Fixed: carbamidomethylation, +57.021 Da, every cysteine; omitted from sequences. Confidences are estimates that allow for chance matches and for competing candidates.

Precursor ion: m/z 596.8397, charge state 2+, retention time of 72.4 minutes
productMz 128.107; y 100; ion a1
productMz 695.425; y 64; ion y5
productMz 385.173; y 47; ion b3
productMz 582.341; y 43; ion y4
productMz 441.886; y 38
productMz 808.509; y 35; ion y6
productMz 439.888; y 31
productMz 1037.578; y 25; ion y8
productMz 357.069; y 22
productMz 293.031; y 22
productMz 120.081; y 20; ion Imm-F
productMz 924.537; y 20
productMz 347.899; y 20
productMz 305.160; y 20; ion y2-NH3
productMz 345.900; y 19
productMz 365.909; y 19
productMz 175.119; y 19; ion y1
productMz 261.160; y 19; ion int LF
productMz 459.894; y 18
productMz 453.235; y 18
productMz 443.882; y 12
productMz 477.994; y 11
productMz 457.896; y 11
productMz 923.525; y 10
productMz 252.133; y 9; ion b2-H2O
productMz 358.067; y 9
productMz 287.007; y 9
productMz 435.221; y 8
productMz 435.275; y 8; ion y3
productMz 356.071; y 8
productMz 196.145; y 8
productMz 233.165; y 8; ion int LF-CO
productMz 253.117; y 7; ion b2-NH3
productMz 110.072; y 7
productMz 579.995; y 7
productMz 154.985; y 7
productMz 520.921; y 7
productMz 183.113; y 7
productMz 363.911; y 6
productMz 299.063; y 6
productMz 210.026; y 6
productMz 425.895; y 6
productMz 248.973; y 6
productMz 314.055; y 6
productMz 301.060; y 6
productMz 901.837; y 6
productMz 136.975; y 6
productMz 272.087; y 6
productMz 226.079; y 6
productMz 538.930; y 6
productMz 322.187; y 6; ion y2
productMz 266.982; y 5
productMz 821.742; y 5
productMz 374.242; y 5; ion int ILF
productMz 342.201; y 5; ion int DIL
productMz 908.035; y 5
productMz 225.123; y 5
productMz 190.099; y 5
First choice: [Acetyl]-INDILFLFR (0.99)
Chemical formula: C58H89N13O14
Calculated mass: 1191.6652 Da
Intensity explained: 50%
Bonds covered: 7 of 8
Protein match: WD repeat-containing protein 64 (WDR64, B1ANS9)
Observed mass: 1191.665 Da
Residues the ladder does not order: N2-D3

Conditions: The specimen is from Homo sapiens. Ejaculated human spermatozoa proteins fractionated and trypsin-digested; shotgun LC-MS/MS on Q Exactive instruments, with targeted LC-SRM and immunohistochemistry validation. Sample details: material: ejaculated spermatozoa. Proteins were subjected to digestion with trypsin. Fragmentation mode: HCD.